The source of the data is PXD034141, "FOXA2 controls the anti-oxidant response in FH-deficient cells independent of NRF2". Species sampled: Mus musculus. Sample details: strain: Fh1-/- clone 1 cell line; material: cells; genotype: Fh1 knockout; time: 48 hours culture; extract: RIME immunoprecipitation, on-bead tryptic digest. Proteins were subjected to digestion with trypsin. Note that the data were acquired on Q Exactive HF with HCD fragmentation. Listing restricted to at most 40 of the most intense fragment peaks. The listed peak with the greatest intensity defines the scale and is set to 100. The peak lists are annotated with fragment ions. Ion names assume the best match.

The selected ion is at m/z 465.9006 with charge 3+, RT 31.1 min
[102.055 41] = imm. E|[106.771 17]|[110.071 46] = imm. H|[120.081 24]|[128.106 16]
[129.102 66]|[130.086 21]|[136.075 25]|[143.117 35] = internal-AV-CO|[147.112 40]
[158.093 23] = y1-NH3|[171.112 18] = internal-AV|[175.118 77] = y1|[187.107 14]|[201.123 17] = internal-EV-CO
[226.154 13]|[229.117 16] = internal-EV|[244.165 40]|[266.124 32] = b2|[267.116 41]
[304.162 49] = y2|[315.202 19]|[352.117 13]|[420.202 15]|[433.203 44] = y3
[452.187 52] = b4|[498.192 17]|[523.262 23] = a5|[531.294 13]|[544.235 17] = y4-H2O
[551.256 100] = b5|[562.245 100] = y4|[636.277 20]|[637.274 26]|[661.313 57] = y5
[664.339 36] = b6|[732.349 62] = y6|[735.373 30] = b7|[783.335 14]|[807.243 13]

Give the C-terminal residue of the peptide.
Arginine [R].

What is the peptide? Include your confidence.
HQGEVLAVEEER, confident

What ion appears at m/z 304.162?
What appears at m/z 304.162 is y2, namely the last 2 residues (ER), charge 1+.